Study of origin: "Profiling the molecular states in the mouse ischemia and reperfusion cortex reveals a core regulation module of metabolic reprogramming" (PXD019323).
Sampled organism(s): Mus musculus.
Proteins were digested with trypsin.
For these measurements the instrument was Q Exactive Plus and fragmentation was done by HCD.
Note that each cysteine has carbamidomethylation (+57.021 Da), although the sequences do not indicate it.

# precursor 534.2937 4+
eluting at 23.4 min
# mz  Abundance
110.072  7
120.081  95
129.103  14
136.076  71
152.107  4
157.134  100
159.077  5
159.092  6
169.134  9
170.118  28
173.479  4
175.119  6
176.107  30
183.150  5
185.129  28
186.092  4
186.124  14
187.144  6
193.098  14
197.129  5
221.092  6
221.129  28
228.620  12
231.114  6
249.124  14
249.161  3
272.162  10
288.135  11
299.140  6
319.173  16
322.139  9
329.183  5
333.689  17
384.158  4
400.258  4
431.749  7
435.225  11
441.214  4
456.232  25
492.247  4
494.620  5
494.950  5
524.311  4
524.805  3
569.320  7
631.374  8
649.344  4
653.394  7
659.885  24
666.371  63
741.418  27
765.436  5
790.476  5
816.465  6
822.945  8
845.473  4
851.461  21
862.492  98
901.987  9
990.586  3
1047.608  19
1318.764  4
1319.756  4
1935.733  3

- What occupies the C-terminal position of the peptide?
  Arginine (R)

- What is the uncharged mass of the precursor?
  Result 2133.146 Da; calc: (m/z − 1.00728) × 4.

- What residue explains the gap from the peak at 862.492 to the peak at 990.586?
  The interval measures 128.094 and matches lysine (K), residue mass 128.095.

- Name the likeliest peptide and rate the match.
  1. AIFTGYYGK[hydroxyisobutyryl]GKPVPIHGSR [0.90]

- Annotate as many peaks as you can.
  {"110.072": "immonium H", "120.081": "immonium F", "136.076": "immonium Y", "157.134": "a2", "159.077": "int TG", "169.134": "int PV-CO", "175.119": "y1", "185.129": "b2", "186.124": "int GK", "193.098": "int GY-CO", "197.129": "int PV", "221.092": "int GY", "221.129": "int FT-CO", "228.620": "y4++", "231.114": "int FT-H2O", "249.124": "int FT", "272.162": "int GK[hydroxyisobutyryl]", "319.173": "y3", "322.139": "int TGY", "329.183": "int GK[hydroxyisobutyryl]G", "333.689": "y6++", "384.158": "int GYY", "400.258": "int K[hydroxyisobutyryl]GK", "431.749": "y8++", "435.225": "int YGK[hydroxyisobutyryl]", "456.232": "y4", "492.247": "int YGK[hydroxyisobutyryl]G", "524.311": "y10++", "569.320": "y5", "631.374": "y11++", "649.344": "y6-NH3", "659.885": "y12++", "666.371": "y6", "741.418": "y13++", "765.436": "y7", "822.945": "y14++", "845.473": "y8-NH3", "851.461": "y15++", "862.492": "y8", "901.987": "y16++", "990.586": "y9", "1047.608": "y10", "1318.764": "y12", "1319.756": "y12 isotope"}

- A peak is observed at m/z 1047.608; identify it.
  The signal at m/z 1047.608 corresponds to y10, namely the last 10 residues (GKPVPIHGSR), charge 1+.